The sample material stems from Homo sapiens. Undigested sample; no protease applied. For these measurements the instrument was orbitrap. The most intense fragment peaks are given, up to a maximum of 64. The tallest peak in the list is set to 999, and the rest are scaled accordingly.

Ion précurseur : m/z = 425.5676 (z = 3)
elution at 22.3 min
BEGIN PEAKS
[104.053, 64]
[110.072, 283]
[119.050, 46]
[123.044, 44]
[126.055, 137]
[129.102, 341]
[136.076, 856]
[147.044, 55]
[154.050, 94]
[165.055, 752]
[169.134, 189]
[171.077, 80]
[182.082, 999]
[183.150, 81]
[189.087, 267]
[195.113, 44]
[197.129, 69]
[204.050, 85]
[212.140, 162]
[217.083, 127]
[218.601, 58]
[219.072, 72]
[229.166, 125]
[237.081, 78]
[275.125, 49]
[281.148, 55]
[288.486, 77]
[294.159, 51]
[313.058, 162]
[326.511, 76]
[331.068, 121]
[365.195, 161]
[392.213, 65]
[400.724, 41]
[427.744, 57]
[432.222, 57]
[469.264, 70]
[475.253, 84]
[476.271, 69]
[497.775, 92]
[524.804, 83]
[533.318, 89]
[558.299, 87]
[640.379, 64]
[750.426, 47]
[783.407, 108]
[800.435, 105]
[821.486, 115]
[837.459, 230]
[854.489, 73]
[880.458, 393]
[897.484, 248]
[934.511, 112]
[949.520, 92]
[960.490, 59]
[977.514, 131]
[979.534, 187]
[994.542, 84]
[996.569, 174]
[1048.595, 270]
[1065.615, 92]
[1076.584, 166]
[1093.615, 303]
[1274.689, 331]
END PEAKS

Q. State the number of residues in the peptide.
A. 11 residues long.

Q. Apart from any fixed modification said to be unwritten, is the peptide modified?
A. No modification to report.

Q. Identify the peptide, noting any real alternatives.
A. {"KSRGEKNPPVY": "99%"}

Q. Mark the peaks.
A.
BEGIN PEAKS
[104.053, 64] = none
[110.072, 283] = none
[119.050, 46] = none
[123.044, 44] = none
[126.055, 137] = none
[129.102, 341] = none
[136.076, 856] = immonium Y
[147.044, 55] = none
[154.050, 94] = none
[165.055, 752] = none
[169.134, 189] = none
[171.077, 80] = none
[182.082, 999] = y1
[183.150, 81] = none
[189.087, 267] = none
[195.113, 44] = none
[197.129, 69] = none
[204.050, 85] = none
[212.140, 162] = none
[217.083, 127] = none
[218.601, 58] = none
[219.072, 72] = none
[229.166, 125] = none
[237.081, 78] = none
[275.125, 49] = none
[281.148, 55] = y2
[288.486, 77] = none
[294.159, 51] = none
[313.058, 162] = none
[326.511, 76] = none
[331.068, 121] = none
[365.195, 161] = none
[392.213, 65] = b7-NH3++
[400.724, 41] = b7++
[427.744, 57] = none
[432.222, 57] = none
[469.264, 70] = none
[475.253, 84] = y4
[476.271, 69] = none
[497.775, 92] = b9++
[524.804, 83] = none
[533.318, 89] = none
[558.299, 87] = b5
[640.379, 64] = none
[750.426, 47] = none
[783.407, 108] = b7-NH3
[800.435, 105] = b7
[821.486, 115] = none
[837.459, 230] = none
[854.489, 73] = none
[880.458, 393] = b8-NH3
[897.484, 248] = b8
[934.511, 112] = none
[949.520, 92] = none
[960.490, 59] = none
[977.514, 131] = b9-NH3
[979.534, 187] = none
[994.542, 84] = b9
[996.569, 174] = none
[1048.595, 270] = none
[1065.615, 92] = a10
[1076.584, 166] = b10-NH3
[1093.615, 303] = b10
[1274.689, 331] = parent
END PEAKS

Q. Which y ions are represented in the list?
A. y1, y2 and y4.

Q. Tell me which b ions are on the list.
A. b5, b7, b8, b9 and b10.

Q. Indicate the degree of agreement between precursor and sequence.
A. The deviation from the calculated m/z of 425.5666 is +2.4 ppm.